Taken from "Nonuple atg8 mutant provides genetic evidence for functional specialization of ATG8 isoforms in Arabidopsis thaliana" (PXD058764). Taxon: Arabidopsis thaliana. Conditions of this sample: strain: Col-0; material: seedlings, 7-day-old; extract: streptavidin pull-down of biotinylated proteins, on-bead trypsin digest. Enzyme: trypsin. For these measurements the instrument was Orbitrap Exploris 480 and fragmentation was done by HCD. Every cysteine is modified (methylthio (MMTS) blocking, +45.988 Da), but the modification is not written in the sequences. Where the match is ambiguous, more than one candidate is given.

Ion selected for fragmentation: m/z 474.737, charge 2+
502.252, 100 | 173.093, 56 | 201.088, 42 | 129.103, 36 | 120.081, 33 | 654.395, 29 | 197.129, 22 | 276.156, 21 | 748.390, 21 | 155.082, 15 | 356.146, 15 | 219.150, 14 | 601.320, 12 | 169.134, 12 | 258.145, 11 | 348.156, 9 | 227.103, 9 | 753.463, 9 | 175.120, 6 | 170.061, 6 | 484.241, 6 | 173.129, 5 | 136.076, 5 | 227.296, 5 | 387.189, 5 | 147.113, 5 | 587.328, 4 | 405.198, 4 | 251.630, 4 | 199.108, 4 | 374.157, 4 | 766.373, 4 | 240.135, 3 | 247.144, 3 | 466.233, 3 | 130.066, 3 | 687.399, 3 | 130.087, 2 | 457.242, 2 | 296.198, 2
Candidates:
1. AEFVPEEK (very high)
Modified residues: none; Matched intensity: 81%; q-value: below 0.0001; Order not shown by the fragments: A1-E2
Peak annotations: 120.081 Imm-F, 129.103 y1-H2O+, 130.087 y1-NH3+, 147.113 y1+, 169.134 internal VP-CO, 173.093 a2+, 197.129 internal VP, 199.108 internal PE-CO, 201.088 b2+, 219.150 internal FV-CO, 227.103 internal PE, 247.144 internal FV, 251.630 y4++, 258.145 y2-H2O+, 276.156 y2+, 348.156 b3+, 356.146 internal PEE, 387.189 y3-H2O+, 405.198 y3+, 484.241 y4-H2O+, 502.252 y4+, 601.320 y5+, 748.390 y6+